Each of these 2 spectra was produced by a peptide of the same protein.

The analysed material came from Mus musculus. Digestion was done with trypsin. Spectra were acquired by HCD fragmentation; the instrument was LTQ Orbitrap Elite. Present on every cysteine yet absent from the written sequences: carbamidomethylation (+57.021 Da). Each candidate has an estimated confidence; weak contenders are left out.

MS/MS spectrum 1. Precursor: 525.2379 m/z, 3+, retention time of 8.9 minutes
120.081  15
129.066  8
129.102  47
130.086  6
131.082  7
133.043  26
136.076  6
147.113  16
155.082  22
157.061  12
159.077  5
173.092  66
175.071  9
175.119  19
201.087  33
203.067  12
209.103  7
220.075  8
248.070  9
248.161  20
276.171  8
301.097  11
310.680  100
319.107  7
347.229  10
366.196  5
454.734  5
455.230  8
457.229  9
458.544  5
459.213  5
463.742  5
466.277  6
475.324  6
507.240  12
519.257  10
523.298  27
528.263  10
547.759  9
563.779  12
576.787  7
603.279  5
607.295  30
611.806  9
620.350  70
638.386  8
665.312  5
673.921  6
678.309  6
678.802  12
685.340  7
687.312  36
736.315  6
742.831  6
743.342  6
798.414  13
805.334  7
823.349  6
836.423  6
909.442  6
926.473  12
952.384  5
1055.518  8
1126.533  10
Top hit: AECSAEQCYKVTK (99%)
Annotated peaks: y1 = 147.11 | y2 = 248.16 | y3 = 347.23 | y4 = 475.32 | y5 = 638.39 | y6 = 798.41 | y7 = 926.47 | y7++ = 463.74 | y8 = 1055.52 | y8++ = 528.26 | y9++ = 563.78 | y10++ = 607.30 | y11++ = 687.31 | y11+++ = 458.54 | b2 = 201.09 | y1-H2O = 129.10 | y1-NH3 = 130.09 | y7-NH3 = 909.44 | y7-H2O++ = 454.73 | y7-NH3++ = 455.23 | y8-H2O++ = 519.26 | y11-H2O++ = 678.31 | y11-NH3++ = 678.80 | y12-H2O++ = 742.83 | a2 = 173.09 | int CSA-H2O = 301.10 | int CSA = 319.11 | C(cam) immonium = 133.04 | Y immonium = 136.08
Likely co-fragmented peptide: SDFKEESEPGYKR [z=3] - y1 = 175.12 | b2 = 203.07 | y3 = 466.28 | y4 = 523.30 | y5 = 620.35 | b6 = 736.32 | b7 = 823.35 | y7 = 836.42 | b8 = 952.38

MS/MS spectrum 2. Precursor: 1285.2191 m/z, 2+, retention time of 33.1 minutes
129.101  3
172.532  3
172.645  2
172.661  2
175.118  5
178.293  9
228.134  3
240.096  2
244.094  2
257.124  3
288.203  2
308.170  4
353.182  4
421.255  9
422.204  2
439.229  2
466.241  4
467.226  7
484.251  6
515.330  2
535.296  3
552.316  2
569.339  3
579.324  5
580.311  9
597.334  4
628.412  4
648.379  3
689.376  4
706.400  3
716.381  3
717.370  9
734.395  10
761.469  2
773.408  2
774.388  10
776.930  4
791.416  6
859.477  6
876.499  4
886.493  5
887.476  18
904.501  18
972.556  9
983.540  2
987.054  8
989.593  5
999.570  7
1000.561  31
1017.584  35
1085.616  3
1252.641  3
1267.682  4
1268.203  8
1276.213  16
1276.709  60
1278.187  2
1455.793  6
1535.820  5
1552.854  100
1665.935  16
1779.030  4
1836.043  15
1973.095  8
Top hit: QQLNIHGLLPPCIISQELQVLR (99%)
Annotated peaks: y1 = 175.12 | y2 = 288.20 | y4 = 515.33 | y5 = 628.41 | y8 = 972.56 | y12 = 1455.79 | y13 = 1552.85 | y13++ = 776.93 | y14 = 1665.94 | y15 = 1779.03 | y16 = 1836.04 | y17 = 1973.10 | y17++ = 987.05 | b2 = 257.12 | b4 = 484.25 | b5 = 597.33 | b6 = 734.40 | b7 = 791.42 | b8 = 904.50 | b9 = 1017.58 | y13-NH3 = 1535.82 | b2-NH3 = 240.10 | b3-NH3 = 353.18 | b4-H2O = 466.24 | b4-NH3 = 467.23 | b5-H2O = 579.32 | b5-NH3 = 580.31 | b6-H2O = 716.38 | b6-NH3 = 717.37 | b7-H2O = 773.41 | b7-NH3 = 774.39 | b8-H2O = 886.49 | b8-NH3 = 887.48 | b9-H2O = 999.57 | b9-NH3 = 1000.56 | a5 = 569.34 | a6 = 706.40 | a8 = 876.50 | a9 = 989.59 | precursor-H2O++ = 1276.21 | precursor-NH3++ = 1276.71 | int LN = 228.13 | int IHG = 308.17 | int IHGL = 421.26

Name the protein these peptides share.
NADP-dependent malic enzyme (Me1, P06801).

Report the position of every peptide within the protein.
QQLNIHGLLPPCIISQELQVLR (36-57), AECSAEQCYKVTK (413-425).

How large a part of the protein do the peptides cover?
The sequence coverage is 35 of 572 residues, equal to 6%.